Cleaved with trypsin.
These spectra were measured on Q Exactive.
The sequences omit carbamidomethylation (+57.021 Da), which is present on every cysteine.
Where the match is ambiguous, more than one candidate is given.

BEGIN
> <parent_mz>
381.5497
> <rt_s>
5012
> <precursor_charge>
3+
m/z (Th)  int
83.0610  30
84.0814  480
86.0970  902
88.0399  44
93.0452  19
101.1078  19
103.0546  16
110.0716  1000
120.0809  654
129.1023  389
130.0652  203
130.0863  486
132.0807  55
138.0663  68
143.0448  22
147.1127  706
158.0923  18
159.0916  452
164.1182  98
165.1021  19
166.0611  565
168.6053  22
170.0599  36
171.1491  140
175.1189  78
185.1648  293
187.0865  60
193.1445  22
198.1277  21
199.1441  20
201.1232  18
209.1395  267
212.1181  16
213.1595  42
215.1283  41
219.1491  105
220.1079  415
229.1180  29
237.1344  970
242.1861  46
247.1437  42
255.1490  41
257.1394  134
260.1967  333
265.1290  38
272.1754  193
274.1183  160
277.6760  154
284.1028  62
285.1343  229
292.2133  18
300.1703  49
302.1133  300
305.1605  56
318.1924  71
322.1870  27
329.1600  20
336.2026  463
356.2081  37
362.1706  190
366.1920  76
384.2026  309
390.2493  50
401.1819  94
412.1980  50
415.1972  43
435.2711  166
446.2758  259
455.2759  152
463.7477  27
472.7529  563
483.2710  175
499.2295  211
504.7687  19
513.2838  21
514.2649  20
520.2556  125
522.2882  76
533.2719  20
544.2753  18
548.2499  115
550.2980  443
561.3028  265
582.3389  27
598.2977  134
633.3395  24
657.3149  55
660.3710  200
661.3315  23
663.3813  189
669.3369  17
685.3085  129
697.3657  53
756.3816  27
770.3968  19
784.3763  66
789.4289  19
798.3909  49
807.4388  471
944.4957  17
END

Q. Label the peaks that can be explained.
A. y1 = 147.11 | y2 = 260.20 | y3 = 446.28 | y4 = 561.30 | y5 = 660.37 | y6 = 807.44 | y7 = 944.50 | y7 2+ = 472.75 | y8 2+ = 522.29 | b2 = 199.14 | b3 = 336.20 | b3 2+ = 168.61 | b4 = 483.27 | b5 = 582.34 | b6 = 697.37 | y1-H2O = 129.10 | y1-NH3 = 130.09 | y2-H2O = 242.19 | y3-NH3 2+ = 215.13 | y4-NH3 = 544.28 | y6-H2O = 789.43 | y7-H2O 2+ = 463.75 | y8-H2O 2+ = 513.28 | b3-H2O = 318.19 | a2 = 171.15 | a4 = 455.28 | VH-CO internal = 209.14 | FV-CO internal = 219.15 | VH internal = 237.13 | FV internal = 247.14 | HF-CO internal = 257.14 | WI-CO internal = 272.18 | DW-CO internal = 274.12 | HF internal = 285.13 | WI internal = 300.17 | DW internal = 302.11 | FVD internal = 362.17 | VHF internal = 384.20 | VDW internal = 401.18 | DWI internal = 415.20 | HFVD internal = 499.23 | VDWI internal = 514.26 | FVDW internal = 548.25 | immonium K-NH3 = 84.08 | immonium L/I = 86.10 | immonium D = 88.04 | immonium K = 101.11 | immonium H = 110.07 | immonium F = 120.08 | immonium W = 159.09

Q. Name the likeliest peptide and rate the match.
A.
#1 VVHFVDWIK 99%

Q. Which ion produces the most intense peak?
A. At m/z 110.0716 the ion is immonium H, which denotes the immonium ion of histidine.

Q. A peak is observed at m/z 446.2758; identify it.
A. The identity of the m/z 446.2758 peak is y3: the last 3 residues (WIK), charge 1+.

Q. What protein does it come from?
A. trypsin (A0A8C4NXA2), residues 563 to 571 (other genes whose proteins hold it: 1).

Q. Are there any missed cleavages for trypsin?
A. Missed cleavages: none.